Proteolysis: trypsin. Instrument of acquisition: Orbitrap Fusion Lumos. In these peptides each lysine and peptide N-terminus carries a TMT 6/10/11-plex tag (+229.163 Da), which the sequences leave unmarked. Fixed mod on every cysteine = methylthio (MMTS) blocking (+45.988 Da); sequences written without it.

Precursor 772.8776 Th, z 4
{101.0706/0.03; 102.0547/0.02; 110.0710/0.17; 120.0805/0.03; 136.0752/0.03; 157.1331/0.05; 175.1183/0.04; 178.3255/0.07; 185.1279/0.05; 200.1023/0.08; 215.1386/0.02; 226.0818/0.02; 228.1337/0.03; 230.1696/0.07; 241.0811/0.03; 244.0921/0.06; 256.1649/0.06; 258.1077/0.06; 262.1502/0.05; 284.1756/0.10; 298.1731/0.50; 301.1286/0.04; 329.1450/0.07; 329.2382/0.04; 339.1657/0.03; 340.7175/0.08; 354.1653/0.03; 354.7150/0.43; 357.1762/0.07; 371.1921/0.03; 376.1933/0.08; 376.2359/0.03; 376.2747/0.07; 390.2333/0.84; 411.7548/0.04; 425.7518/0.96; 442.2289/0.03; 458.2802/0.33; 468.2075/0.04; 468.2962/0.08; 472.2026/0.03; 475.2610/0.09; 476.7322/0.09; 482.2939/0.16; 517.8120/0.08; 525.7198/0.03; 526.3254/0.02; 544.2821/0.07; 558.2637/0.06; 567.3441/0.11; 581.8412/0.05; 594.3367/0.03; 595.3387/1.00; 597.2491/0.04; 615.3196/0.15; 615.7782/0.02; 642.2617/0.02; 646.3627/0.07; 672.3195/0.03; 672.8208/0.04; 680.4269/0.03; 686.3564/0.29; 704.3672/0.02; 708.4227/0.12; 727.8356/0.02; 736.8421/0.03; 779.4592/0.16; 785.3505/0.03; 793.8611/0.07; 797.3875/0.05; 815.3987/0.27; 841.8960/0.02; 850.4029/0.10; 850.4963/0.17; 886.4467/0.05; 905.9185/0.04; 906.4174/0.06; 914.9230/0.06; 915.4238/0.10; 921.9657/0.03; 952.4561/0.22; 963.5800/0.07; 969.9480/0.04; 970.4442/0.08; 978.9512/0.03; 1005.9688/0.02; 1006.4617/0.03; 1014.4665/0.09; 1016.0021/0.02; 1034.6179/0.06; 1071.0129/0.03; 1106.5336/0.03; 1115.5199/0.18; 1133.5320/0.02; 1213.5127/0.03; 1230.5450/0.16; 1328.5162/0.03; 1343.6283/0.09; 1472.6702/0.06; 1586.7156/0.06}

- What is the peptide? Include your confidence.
  VEHIAALAQELNELDYHEAAS[+79.9663]VNSR
Confidence: 99%
Next best: n/a

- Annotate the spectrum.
  - 175.1183: y1
- 262.1502: y2
- 376.1933: y3
- 475.2610: y4
- 642.2617: y5
- 525.7198: y9^2
- 1328.5162: y11
- 329.2382: b1
- 458.2802: b2
- 595.3387: b3
- 298.1731: b3^2
- 708.4227: b4
- 354.7150: b4^2
- 779.4592: b5
- 390.2333: b5^2
- 850.4963: b6
- 425.7518: b6^2
- 963.5800: b7
- 482.2939: b7^2
- 1034.6179: b8
- 517.8120: b8^2
- 581.8412: b9^2
- 646.3627: b10^2
- 544.2821: y5-H3PO4
- 615.3196: y6-H3PO4
- 686.3564: y7-H3PO4
- 815.3987: y8-H3PO4
- 952.4561: y9-H3PO4
- 476.7322: y9-H3PO4^2
- 1115.5199: y10-H3PO4
- 558.2637: y10-H3PO4^2
- 1230.5450: y11-H3PO4
- 615.7782: y11-H3PO4^2
- 1343.6283: y12-H3PO4
- 672.3195: y12-H3PO4^2
- 1472.6702: y13-H3PO4
- 736.8421: y13-H3PO4^2
- 1586.7156: y14-H3PO4
- 793.8611: y14-H3PO4^2
- 850.4029: y15-H3PO4^2
- 914.9230: y16-H3PO4^2
- 978.9512: y17-H3PO4^2
- 1014.4665: y18-H3PO4^2
- 1071.0129: y19-H3PO4^2
- 1106.5336: y20-H3PO4^2
- 567.3441: a3
- 680.4269: a4
- 157.1331: internal IA-CO
- 185.1279: internal IA
- 200.1023: internal AQ
- 226.0818: internal NE-H2O
- 228.1337: internal LN
- 244.0921: internal NE
- 256.1649: internal IAA
- 258.1077: internal QE
- 301.1286: internal YH
- 329.1450: internal AQE
- 339.1657: internal ELN-H2O
- 357.1762: internal ELN
- 371.1921: internal QEL
- 442.2289: internal LAQE
- 472.2026: internal NELD
- 101.0706: imm(Q)
- 102.0547: imm(E)
- 110.0710: imm(H)
- 136.0752: imm(Y)
- 230.1696: tag ion
- 672.8208: y12-H3PO4^2 iso1
- 915.4238: y16-H3PO4^2 iso1

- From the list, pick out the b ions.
  b1, b2, b3, b4, b5, b6, b7, b8, b9 and b10.

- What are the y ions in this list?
  y1, y2, y3, y4, y5, y9 and y11.

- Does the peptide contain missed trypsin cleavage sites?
  None present.

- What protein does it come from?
  Alpha-actinin-3 (Actn3, O88990), residues 464 to 488.